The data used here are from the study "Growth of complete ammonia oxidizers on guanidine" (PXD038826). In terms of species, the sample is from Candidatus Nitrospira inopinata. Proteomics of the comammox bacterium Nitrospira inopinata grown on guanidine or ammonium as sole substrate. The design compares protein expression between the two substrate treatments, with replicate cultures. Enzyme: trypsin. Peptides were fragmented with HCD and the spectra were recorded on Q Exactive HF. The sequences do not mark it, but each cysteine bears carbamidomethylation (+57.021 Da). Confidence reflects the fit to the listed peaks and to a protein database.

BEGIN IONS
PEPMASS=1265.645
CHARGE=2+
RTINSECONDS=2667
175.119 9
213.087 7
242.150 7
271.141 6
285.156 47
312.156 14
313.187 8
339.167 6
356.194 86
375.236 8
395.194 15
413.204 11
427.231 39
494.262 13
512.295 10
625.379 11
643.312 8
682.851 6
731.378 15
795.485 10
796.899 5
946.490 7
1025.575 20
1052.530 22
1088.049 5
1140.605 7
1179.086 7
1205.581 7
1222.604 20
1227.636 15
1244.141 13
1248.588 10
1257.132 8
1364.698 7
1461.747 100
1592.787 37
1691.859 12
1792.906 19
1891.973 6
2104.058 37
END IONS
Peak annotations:
  175.12 y1
  213.09 int. PD
  271.14 int. QAA
  285.16 b2
  312.16 int. PDV
  339.17 b3-NH3
  356.19 b3
  375.24 y3
  413.20 int. PDVT
  427.23 b4
  512.30 y4
  625.38 y5
  643.31 int. PDVTVM
  682.85 y12(2+)
  731.38 y13(2+)
  795.49 y7
  796.90 y14(2+)
  946.49 y17(2+)
  1025.58 y9
  1052.53 y19(2+)
  1088.05 y20(2+)
  1140.61 y10
  1179.09 y22-NH3(2+)
  1227.64 y11
  1257.13 prec-NH3(2+)
  1364.70 y12
  1461.75 y13
  1592.79 y14
  1691.86 y15
  1792.91 y16
  1891.97 y17
  2104.06 y19
Shortlist: {"(carb)-LQAAPDVTVMPHSDTEAVIHTVR": 0.90}
Calculated mass: 2529.2646 Da | Bonds covered: 17 of 22 | Source protein: Hemerythrin-like domain-containing protein (NITINOP_0167, A0A0S4KLA6) | Precursor neutral mass: 2529.275 Da | Stretches of unproven order: L1-Q2, P5-D6, T15-E16, A17-V18, T21-V22